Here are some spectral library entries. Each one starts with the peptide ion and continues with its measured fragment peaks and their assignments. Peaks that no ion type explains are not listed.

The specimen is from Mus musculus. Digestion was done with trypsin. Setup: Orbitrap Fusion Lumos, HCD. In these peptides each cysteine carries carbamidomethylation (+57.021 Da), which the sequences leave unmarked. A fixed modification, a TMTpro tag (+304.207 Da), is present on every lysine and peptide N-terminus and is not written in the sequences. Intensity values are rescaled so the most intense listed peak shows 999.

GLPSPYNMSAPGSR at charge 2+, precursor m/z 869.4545
175.1191	445	y(1)+
305.2144	235	whole tag
362.2363	682	b(1)+
375.1678	174	internal PYN
399.1981	344	y(4)-NH3+
416.2245	360	y(4)+
447.3267	387	a(2)+
475.3206	671	b(2)+
487.2645	98	y(5)+
659.4061	234	b(4)+
919.5189	98	b(6)+
1079.4938	395	y(10)+
1251.6353	83	b(9)+
1263.5817	999	y(12)+
1322.6732	78	b(10)+
Chance of being right: 99%